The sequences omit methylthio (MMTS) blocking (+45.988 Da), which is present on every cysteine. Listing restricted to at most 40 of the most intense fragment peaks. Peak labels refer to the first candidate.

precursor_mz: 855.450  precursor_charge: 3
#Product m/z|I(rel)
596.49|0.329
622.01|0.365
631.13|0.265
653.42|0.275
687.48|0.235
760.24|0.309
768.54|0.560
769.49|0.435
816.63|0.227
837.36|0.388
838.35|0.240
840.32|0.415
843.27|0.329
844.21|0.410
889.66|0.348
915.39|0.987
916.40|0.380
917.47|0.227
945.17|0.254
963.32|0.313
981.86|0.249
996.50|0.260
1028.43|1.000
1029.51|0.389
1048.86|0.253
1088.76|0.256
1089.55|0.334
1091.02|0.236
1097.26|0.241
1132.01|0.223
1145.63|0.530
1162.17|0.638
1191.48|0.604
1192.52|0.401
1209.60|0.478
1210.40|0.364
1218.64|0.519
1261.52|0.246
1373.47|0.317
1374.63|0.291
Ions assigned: 915.39 y7, 1028.43 y8 +I, 1191.48 y9 +Y, 945.17 y16 2+, 996.50 y17 2+ +T, 1162.17 y20 2+ +MSN, 1218.64 y21 2+ +L, 687.48 b13 2+, 1088.76 b19 2+, 1145.63 b20 2+ +L, 1209.60 b21 2+ +Q, 816.63 b15-H2O 2+ or b15-NH3 2+, 916.40 y7 isotope, 1029.51 y8 isotope, 1192.52 y9 isotope
Hits:
  KLMSNTADQSLALYIFDQHLQK - fairly confident
Bond coverage: 10 of 21 | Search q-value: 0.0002 | Residues whose order the peaks leave open: M3-N5, A7-L13, F16-H19

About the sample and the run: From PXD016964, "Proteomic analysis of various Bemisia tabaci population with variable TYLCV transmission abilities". Sample origin: Bemisia tabaci. Sample conditions: material: whole adult insects; medium: cotton seedlings. Peptides were generated by digestion with trypsin. Spectra from LTQ Orbitrap Velos. MS2 resolution: low (0.5 m/z tolerance).